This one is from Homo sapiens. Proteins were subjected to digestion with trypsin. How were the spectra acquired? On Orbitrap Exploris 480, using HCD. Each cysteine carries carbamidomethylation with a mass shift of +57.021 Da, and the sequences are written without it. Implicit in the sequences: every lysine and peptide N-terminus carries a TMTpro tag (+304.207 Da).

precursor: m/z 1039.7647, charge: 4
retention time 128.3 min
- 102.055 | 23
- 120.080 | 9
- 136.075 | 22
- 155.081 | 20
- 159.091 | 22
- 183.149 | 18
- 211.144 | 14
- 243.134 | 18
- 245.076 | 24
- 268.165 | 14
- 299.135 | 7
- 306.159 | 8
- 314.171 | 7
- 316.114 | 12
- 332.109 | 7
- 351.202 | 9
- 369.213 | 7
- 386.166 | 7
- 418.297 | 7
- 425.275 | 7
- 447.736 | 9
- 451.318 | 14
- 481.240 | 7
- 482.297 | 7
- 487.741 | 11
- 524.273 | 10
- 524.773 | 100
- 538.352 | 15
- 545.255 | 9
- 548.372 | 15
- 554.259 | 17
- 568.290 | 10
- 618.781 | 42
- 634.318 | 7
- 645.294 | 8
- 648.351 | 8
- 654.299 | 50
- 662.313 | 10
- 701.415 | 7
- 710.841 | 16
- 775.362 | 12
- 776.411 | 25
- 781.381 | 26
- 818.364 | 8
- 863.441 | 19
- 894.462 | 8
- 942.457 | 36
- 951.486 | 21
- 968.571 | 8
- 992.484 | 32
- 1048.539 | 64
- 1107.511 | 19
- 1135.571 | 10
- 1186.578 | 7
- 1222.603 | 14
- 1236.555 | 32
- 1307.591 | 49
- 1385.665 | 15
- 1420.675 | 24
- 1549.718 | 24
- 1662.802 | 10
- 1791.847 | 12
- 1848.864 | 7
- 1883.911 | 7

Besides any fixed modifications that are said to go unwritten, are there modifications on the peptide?
Yes, this peptide carries phosphorylation on Y31.

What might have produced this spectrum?
LDDQSEDEALELEGPLITPGSGSIYSSPGLY[Phospho]SK
Reliability: firm

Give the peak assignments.
- 102.055: immonium E
- 136.075: immonium Y
- 155.081: internal GP
- 183.149: internal PL-CO
- 211.144: internal PL
- 243.134: internal LE
- 245.076: internal ED
- 268.165: internal GPL
- 299.135: internal PGSG
- 314.171: internal EAL
- 316.114: internal DEA
- 332.109: internal SED
- 369.213: internal ITPG
- 386.166: internal PGSGS
- 418.297: b1+
- 425.275: internal PLIT
- 447.736: y4++
- 451.318: y1+
- 524.773: y6++
- 538.352: y2+
- 568.290: y7++
- 648.351: b3+
- 776.411: b4+
- 781.381: y3+
- 863.441: b5+
- 894.462: y4+
- 942.457: y15++
- 951.486: y5+
- 992.484: b6+
- 1048.539: y6+
- 1107.511: b7+
- 1135.571: y7+
- 1222.603: y8+
- 1236.555: b8+
- 1307.591: b9+
- 1385.665: y9+
- 1420.675: b10+
- 1549.718: b11+
- 1662.802: b12+
- 1791.847: b13+
- 1848.864: b14+
- 1883.911: y15+

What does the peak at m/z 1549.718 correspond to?
Peak m/z 1549.718 -> b11+: the first 11 residues (LDDQSEDEALE), charge 1+.